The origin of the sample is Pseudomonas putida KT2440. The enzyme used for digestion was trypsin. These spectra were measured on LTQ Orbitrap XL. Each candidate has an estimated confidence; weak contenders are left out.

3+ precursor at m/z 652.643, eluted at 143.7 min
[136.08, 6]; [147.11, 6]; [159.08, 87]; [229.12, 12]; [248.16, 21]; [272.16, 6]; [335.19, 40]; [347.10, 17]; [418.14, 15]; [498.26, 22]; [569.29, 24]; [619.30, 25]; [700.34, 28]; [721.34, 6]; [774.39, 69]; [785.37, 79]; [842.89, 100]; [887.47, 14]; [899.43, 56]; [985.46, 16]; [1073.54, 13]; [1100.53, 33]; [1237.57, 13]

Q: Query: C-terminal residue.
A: That is lysine (K).

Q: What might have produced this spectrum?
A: SALDGAGFHDTAIMAYSTK
Reliability: 99%
Competing matches: none

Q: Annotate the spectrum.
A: y16^2 (842.89), b2 (159.08), y15^2 (785.37), y17^2 (899.43), y3 (335.19), y10 (1100.53), y6 (700.34), y11^2 (619.30), y5 (569.29), y4 (498.26), y2 (248.16), y11 (1237.57), int(LD) (229.12), y13^2 (721.34), y1 (147.11), b3 (272.16), Y immonium (136.08)
Further peaks fit a co-eluting peptide: AC(cam)DAIGIEGWGR (2+), giving b3 (347.10), b4 (418.14), y7 (774.39), y8 (887.47), y10 (1073.54)